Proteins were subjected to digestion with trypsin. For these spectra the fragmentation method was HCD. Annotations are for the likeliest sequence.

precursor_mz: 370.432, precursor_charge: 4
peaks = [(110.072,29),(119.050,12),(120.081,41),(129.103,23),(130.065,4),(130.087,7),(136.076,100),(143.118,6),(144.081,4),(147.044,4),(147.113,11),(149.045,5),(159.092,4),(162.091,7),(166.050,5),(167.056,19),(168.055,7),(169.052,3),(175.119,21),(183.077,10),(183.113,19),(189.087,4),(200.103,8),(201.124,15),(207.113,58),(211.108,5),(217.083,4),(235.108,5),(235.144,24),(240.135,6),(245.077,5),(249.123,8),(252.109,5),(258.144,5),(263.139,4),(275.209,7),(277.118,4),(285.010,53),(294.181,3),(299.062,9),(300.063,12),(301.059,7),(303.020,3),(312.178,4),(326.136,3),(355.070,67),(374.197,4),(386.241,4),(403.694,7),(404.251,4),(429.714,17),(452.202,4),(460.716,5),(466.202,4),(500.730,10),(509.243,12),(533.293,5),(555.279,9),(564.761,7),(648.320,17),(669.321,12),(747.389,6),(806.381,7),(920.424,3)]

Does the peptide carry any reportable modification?
No, nothing to report.

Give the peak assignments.
175.119	y1
312.178	y2
555.279	y4
669.321	y5
806.381	y6
403.694	y6²⁺
920.424	y7
460.716	y7²⁺
509.243	y8²⁺
263.139	b2
452.202	y7-NH3²⁺
500.730	y8-NH3²⁺
564.761	y9-NH3²⁺
235.144	a2
110.072	H immonium
136.076	Y immonium
159.092	W immonium

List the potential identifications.
YVAQPNHNWGHR (near certain, 99%)

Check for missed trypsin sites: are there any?
Missed cleavages: none.